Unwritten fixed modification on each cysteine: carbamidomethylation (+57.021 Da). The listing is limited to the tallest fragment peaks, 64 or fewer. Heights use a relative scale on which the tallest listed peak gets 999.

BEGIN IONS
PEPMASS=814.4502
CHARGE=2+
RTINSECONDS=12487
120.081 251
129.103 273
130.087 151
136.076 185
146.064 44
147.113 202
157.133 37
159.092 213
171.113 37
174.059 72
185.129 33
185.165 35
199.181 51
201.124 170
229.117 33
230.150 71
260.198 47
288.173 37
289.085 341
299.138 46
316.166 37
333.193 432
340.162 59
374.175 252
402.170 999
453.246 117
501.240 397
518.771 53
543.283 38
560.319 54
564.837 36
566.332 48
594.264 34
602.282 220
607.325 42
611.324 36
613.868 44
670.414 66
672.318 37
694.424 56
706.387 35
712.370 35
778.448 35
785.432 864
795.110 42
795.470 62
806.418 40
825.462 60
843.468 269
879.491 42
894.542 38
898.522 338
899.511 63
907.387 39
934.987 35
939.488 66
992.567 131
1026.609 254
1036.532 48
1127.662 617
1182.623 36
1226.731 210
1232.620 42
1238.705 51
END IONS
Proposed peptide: [Acetyl]-MDLVTKLPQNIWK (almost certain)
Modifications: acetylation on the N-terminus; Calculated monoisotopic mass: 1626.8803 Da; Intensity explained: 78%; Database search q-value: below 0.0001; Protein: Immunity-related GTPase family M protein 3 (Igtp, Q9DCE9); Residues: 1-13; Measured neutral mass: 1626.886 Da
Labelled peaks: 147.11 = y(1), 333.19 = y(2), 560.32 = y(4), 785.43 = y(6), 898.52 = y(7), 1026.61 = y(8), 1127.66 = y(9), 1226.73 = y(10), 613.87 = y(10)(2+), 670.41 = y(11)(2+), 174.06 = b(1), 289.09 = b(2), 402.17 = b(3), 501.24 = b(4), 602.28 = b(5), 843.47 = b(7), 1182.62 = b(10), 129.10 = y(1)-18, 130.09 = y(1)-17, 316.17 = y(2)-17, 712.37 = b(6)-18, 825.46 = b(7)-18, 146.06 = a(1), 374.18 = a(3), 201.12 = internal VT, 229.12 = internal DL, 230.15 = internal TK, 340.16 = internal PQN, 453.25 = internal LPQN, 159.09 = W immonium

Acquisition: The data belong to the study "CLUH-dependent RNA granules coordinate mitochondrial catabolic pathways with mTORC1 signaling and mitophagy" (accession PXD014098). Sample source (organism): Mus musculus. Experimental condition: material: primary hepatocytes; genotype: liver-specific Cluh knockout. Enzyme: trypsin. Instrument used: Q Exactive. Fragmentation used: HCD.